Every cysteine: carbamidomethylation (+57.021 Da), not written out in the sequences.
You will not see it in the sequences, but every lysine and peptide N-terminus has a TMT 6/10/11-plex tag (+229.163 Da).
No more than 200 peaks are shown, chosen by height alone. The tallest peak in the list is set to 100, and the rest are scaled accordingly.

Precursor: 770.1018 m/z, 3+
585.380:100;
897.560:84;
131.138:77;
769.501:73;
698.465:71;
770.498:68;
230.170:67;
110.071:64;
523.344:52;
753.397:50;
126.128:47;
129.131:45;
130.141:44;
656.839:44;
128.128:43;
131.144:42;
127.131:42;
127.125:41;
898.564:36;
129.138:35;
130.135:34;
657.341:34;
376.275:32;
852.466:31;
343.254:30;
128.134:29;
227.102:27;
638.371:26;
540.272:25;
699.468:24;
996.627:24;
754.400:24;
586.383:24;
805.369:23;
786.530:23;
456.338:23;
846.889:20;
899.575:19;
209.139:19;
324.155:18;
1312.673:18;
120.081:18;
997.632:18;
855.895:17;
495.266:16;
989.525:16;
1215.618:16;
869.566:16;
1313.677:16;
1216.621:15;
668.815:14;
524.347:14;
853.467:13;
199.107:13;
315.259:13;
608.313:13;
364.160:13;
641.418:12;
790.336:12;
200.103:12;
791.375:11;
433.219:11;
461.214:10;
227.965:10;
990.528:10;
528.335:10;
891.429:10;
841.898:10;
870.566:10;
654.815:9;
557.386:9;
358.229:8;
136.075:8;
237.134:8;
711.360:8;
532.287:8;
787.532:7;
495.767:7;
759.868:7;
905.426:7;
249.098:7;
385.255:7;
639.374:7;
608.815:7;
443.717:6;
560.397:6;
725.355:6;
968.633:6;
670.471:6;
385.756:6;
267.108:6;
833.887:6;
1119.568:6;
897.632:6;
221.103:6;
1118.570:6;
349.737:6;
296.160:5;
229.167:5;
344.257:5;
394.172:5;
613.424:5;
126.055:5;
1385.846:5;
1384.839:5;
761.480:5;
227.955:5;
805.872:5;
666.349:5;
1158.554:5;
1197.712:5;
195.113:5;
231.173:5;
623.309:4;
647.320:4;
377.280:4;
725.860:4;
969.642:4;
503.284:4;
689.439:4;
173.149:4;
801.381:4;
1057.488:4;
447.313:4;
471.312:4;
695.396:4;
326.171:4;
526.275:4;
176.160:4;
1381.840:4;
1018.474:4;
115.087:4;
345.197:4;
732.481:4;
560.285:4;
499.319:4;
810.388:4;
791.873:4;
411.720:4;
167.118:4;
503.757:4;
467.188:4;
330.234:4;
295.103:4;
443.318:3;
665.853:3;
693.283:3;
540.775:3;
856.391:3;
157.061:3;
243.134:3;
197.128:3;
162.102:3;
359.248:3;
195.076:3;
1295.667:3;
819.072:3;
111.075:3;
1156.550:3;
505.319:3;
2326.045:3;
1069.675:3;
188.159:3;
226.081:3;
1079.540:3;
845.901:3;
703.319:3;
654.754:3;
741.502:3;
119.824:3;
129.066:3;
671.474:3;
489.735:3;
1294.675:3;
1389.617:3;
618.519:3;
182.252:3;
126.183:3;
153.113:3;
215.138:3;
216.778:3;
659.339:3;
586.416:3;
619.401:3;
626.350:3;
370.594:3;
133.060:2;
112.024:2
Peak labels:
m/z 376.275: y1 +K
m/z 523.344: y2 +F
m/z 638.371: y3 +D
m/z 753.397: y4 +D
m/z 852.466: y5 +V
m/z 989.525: y6 +H
m/z 495.266: y6 2+
m/z 1118.570: y7 +E
m/z 1215.618: y8 +P
m/z 608.313: y8 2+
m/z 1312.673: y9 +P
m/z 656.839: y9 2+
m/z 343.254: b1 +L
m/z 456.338: b2 +L
m/z 585.380: b3 +E
m/z 698.465: b4 +I
m/z 897.560: b6 +AQ
m/z 996.627: b7 +V
m/z 359.248: y1-NH3
m/z 315.259: a1
m/z 557.386: a3
m/z 670.471: a4
m/z 869.566: a6
m/z 968.633: a7
m/z 167.118: int PP-CO
m/z 195.113: int PP
m/z 197.128: int VP
m/z 199.107: int PE-CO
m/z 200.103: int AQ
m/z 209.139: int HV-CO
m/z 215.138: int LE-CO
m/z 227.102: int PE
m/z 237.134: int HV
m/z 243.134: int LE
m/z 249.098: int EH-H2O
m/z 267.108: int EH
m/z 324.155: int PPE
m/z 364.160: int PEH
m/z 461.214: int PPEH
m/z 467.188: int HVDD
m/z 560.285: int PPEHV
m/z 693.283: int PEHVDD
m/z 110.071: imm(H)
m/z 120.081: imm(F)
m/z 230.170: cleaved tag
m/z 126.128: tag reporter
m/z 127.125: tag reporter
m/z 127.131: tag reporter
m/z 128.128: tag reporter
m/z 128.134: tag reporter
m/z 129.131: tag reporter
m/z 129.138: tag reporter
m/z 130.135: tag reporter
m/z 130.141: tag reporter
m/z 131.138: tag reporter
m/z 131.144: tag reporter
m/z 111.075: imm(H) isotope
m/z 231.173: cleaved tag isotope
m/z 344.257: b1 isotope
m/z 377.280: y1 isotope
m/z 495.767: y6 2+ isotope
m/z 524.347: y2 isotope
m/z 586.383: b3 isotope
m/z 608.815: y8 2+ isotope
m/z 639.374: y3 isotope
m/z 657.341: y9 2+ isotope
m/z 671.474: a4 isotope
m/z 699.468: b4 isotope
m/z 754.400: y4 isotope
m/z 853.467: y5 isotope
m/z 870.566: a6 isotope
m/z 898.564: b6 isotope
m/z 899.575: b6 2nd isotope
m/z 969.642: a7 isotope
m/z 990.528: y6 isotope
m/z 997.632: b7 isotope
m/z 1119.568: y7 isotope
m/z 1216.621: y8 isotope
m/z 1313.677: y9 isotope
Peptide matches:
1) LLEIAQVPPEHVDDFK (confident)
Modifications: only the fixed ones
Elemental formula: C101[13C]8H172N22[15N]2O30
Matched intensity: 71%
Cleavages seen: 14 of 15
Order not shown by the fragments: A5-Q6

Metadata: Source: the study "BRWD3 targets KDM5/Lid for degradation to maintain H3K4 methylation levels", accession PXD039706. The sample is from Drosophila melanogaster. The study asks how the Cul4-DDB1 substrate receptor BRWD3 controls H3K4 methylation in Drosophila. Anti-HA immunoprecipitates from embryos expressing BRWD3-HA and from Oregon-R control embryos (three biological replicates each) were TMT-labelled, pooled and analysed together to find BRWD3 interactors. Sample details: material: embryos; time: 18-24 h after egg laying; extract: anti-HA immunoprecipitation; mixed conditions: BRWD3-HA IP and Oregon-R control IP, 3 replicates each. Peptides were generated by digestion with trypsin. Fragment spectra were generated by HCD and measured on Orbitrap Fusion.